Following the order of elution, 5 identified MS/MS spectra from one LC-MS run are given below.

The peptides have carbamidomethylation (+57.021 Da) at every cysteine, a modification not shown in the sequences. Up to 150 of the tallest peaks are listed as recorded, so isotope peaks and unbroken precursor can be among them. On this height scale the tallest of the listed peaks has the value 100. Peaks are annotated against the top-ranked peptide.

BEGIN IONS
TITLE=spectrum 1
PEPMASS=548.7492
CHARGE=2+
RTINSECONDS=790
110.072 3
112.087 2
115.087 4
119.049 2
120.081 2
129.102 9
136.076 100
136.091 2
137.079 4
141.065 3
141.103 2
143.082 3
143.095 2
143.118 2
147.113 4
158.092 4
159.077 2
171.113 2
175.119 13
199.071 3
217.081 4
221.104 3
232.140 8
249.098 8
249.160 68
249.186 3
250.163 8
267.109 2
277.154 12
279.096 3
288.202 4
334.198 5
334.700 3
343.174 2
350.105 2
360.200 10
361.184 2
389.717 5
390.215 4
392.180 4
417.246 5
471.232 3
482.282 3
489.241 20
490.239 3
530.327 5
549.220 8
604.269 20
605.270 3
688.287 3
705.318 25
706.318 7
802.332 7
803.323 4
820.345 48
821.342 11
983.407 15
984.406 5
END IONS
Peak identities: y1 +R at 175.119, y2 +G at 232.140, y3 +Q at 360.200, y4 +E at 489.241, y5 +N[Deamidated] at 604.269, y6 +T at 705.318, y7 +D at 820.345, y8 +Y at 983.407, b2 +LY at 277.154, b3 +D at 392.180, y1-17 at 158.092, y3-17 at 343.174, y4-18 at 471.232, y6-17 at 688.287, y7-18 at 802.332, y7-17 at 803.323, a2 at 249.160, int(DT-18) at 199.071, int(DT) at 217.081, int(YD) at 279.096, immonium R-17 at 112.087, immonium Y at 136.076, immonium Y 13C at 137.079, a2 13C at 250.163, y5 13C at 605.270, y6 13C at 706.318, y7 13C at 821.342, y8 13C at 984.406
Peptide call: LYDTN[Deamidated]EQGR - 99%
Molecular formula: C45H69N13O19
Taxon: Salmo salar
Measured neutral mass: 1095.484 Da

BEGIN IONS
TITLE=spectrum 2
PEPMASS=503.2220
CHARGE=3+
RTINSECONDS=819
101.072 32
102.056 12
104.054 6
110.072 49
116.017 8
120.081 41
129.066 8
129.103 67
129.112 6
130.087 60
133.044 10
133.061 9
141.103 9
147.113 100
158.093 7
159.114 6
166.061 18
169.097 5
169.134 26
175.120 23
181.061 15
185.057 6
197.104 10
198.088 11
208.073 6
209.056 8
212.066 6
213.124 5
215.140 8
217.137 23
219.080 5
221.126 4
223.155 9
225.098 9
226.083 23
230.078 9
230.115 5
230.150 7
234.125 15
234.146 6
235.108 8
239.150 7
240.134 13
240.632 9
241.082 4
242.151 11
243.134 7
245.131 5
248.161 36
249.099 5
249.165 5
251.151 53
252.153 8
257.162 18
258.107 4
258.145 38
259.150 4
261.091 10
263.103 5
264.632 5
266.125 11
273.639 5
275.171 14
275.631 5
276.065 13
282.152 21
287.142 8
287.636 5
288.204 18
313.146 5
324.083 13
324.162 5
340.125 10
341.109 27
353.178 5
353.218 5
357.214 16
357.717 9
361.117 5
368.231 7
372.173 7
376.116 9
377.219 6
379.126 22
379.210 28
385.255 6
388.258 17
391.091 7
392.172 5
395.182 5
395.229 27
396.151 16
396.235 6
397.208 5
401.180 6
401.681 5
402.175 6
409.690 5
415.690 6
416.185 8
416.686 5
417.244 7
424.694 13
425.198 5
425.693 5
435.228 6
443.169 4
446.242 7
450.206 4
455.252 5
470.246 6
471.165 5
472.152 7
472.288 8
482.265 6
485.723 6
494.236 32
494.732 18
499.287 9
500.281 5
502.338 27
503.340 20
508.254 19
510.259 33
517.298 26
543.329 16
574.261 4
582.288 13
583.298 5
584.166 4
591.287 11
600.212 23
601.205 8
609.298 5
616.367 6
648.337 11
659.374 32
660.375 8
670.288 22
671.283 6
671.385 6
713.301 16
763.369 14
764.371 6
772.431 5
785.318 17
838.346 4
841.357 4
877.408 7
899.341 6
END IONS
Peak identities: y1 +K at 147.113, y2 +T at 248.161, y3 +F at 395.229, y4 +D at 510.259, y5 +C at 670.288, y6 +D at 785.318, b2 +IH at 251.151, b3 +Q at 379.210, b4 +E at 508.254, b5 +T at 609.298, y1-18 at 129.103, y1-17 at 130.087, y2-18 at 230.150, y3-18 at 377.219, b5-18 at 591.287, a2 at 223.155, int(DCD) at 391.091, immonium Q at 101.072, immonium E at 102.056, immonium H at 110.072, immonium F at 120.081, immonium C(cam) at 133.044, y2 13C at 249.165, b2 13C at 252.153, y3 13C at 396.235
Peptide call: IHQETNDCDFTK - 99%
Molecular formula: C62H94N18O24S
Measured neutral mass: 1506.644 Da

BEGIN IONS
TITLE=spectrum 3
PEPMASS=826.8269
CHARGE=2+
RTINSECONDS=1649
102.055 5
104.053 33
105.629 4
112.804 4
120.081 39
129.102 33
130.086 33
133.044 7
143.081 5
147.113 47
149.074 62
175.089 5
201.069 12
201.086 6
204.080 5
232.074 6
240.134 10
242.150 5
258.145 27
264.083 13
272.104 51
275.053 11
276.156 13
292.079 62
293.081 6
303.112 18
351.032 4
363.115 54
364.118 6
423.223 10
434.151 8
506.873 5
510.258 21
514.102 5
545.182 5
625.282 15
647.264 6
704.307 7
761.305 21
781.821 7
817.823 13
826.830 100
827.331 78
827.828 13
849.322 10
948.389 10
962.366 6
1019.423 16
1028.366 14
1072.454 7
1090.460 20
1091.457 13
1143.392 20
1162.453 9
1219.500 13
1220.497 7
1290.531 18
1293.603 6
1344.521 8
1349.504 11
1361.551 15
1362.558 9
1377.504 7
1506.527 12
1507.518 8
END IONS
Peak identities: y1 +K at 147.113, y2 +E at 276.156, y3 +F at 423.223, y4 +S at 510.258, y5 +D at 625.282, y7 +SD[Cation:Na] at 849.322, y8 +V at 948.389, y9 +A at 1019.423, y10 +A at 1090.460, y11 +E at 1219.500, y12 +A at 1290.531, y14^2 +CA at 761.305, b2 +MC at 292.079, b3 +A at 363.115, b4 +A at 434.151, b10 at 1028.366, b11 +D at 1143.392, b13 +SF at 1377.504, b14 +E at 1506.527, y1-18 at 129.102, y1-17 at 130.086, y2-18 at 258.145, y10-18 at 1072.454, b5-18 at 545.182, a2 at 264.083, a13 at 1349.504, precursor-18^2 at 817.823, precursor^2 at 826.830, int(AA) at 143.081, int(AE) at 201.086, int(CA-28) at 204.080, int(CA) at 232.074, int(AAV) at 242.150, int(CAA) at 303.112, immonium E at 102.055, immonium M at 104.053, immonium F at 120.081, immonium C(cam) at 133.044, b2 13C at 293.081, b3 13C at 364.118, precursor^2 13C at 827.331, precursor^2 13C2 at 827.828, y10 13C at 1091.457, y11 13C at 1220.497, b14 13C at 1507.518
Peptide call: MCAAEAAVSDDSFEK with a sodium ion in place of a proton (+21.982 Da) (unlocalised) - 90%
Taxon: Salmo salar
Measured neutral mass: 1651.639 Da

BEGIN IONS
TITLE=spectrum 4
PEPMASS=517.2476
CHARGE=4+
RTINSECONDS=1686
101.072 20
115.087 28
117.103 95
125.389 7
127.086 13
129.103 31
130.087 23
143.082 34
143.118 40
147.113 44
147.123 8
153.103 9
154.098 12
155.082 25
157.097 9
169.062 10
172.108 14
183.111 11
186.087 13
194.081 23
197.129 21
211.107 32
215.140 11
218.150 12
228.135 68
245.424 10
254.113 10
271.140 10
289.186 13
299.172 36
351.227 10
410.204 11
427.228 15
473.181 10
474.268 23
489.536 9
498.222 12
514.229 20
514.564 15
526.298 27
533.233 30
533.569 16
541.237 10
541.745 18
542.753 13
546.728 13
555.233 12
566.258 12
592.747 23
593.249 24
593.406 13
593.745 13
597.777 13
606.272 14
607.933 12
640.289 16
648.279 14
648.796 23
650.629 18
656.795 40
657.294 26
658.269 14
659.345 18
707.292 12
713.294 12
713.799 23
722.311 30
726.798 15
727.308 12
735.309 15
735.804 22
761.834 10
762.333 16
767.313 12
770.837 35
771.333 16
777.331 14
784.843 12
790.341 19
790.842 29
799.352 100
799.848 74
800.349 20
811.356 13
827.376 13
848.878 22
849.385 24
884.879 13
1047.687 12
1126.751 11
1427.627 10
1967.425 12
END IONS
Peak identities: y1 +K at 147.113, y2 +A at 218.150, y3 +A at 289.186, y5 +GQ at 474.268, y7 +GQ at 659.345, y12^2 at 606.272, y13^2 +T at 656.795, y14^2 +M at 722.311, y15^2 +P at 770.837, y16^2 +G at 799.352, y17^2 +V at 848.878, b2 +VQ at 228.135, b3 +A at 299.172, b6 +AVG at 526.298, y1-18 at 129.103, y1-17 at 130.087, y13-17^2 at 648.279, y14-17^2 at 713.799, y15-18^2 at 761.834, y15-17^2 at 762.333, y16-18^2 at 790.341, y16-17^2 at 790.842, b2-17 at 211.107, int(QAA) at 271.140, immonium Q at 101.072, y13^2 13C at 657.294, y15^2 13C at 771.333, y16^2 13C at 799.848, y16^2 13C2 at 800.349, y17^2 13C at 849.385
Peptide call: VQAAVGPMTESLGQGQGQAAK with a potassium ion in place of a proton (+37.956 Da) (unlocalised) - 90%
Taxon: Salmo salar
Measured neutral mass: 2064.961 Da

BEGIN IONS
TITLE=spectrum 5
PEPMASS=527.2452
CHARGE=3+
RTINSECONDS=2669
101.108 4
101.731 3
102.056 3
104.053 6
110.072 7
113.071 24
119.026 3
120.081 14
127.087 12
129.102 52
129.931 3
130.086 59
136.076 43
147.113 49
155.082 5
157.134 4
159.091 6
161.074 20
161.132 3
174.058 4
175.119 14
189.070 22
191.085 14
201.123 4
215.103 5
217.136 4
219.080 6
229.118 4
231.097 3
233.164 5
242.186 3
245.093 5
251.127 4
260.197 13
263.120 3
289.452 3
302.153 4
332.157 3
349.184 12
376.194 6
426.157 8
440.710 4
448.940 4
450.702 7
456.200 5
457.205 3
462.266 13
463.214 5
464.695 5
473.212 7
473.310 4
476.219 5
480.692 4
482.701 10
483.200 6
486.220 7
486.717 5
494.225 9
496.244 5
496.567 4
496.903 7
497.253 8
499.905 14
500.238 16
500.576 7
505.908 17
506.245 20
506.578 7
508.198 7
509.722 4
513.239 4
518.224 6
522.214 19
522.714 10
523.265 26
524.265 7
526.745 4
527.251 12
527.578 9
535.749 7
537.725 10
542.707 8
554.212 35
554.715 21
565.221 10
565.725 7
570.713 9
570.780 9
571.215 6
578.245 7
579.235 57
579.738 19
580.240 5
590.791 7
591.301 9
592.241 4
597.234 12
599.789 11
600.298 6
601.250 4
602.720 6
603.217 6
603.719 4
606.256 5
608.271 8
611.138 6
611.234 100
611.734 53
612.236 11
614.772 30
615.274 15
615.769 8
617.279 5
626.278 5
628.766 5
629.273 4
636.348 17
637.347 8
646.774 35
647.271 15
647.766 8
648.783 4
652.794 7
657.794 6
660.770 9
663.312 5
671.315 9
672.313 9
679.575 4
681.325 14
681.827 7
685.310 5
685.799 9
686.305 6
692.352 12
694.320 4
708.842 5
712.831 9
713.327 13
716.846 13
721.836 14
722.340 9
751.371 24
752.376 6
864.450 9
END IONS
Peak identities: y1 +K at 147.113, y2 +L at 260.197, y4 +NV at 473.310, y5 +D[Cation:Ca] at 626.278, y11^2 at 599.789, y12^2 +Y at 681.325, y13^2 +A at 716.846, b2 +M[Oxidation]A at 219.080, b6 at 597.234, y1-18 at 129.102, y1-17 at 130.086, y2-18 at 242.186, y5-18 at 608.271, y11-18^2 at 590.791, y12-18^2 at 672.313, b2-64 at 155.082, a2 at 191.085, precursor-64^3 at 505.908, int(GLM) at 302.153, immonium K at 101.108, immonium M at 104.053, immonium Y at 136.076, precursor-64^3 13C at 506.245, precursor-64^3 13C2 at 506.578, y12^2 13C at 681.827
Peptide call: M[Oxidation]AYSAGLMIDNVLK, carrying a calcium ion in place of two protons (+37.947 Da) at an undetermined site - 85%; or anything else - 15%
Measured neutral mass: 1578.714 Da

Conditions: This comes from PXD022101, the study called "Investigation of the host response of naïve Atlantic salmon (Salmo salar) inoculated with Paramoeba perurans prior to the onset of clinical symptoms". Derived from Salmo salar. Sample conditions: material: blood serum. The sample was digested using trypsin. Spectra were acquired by HCD fragmentation; the instrument was Q Exactive.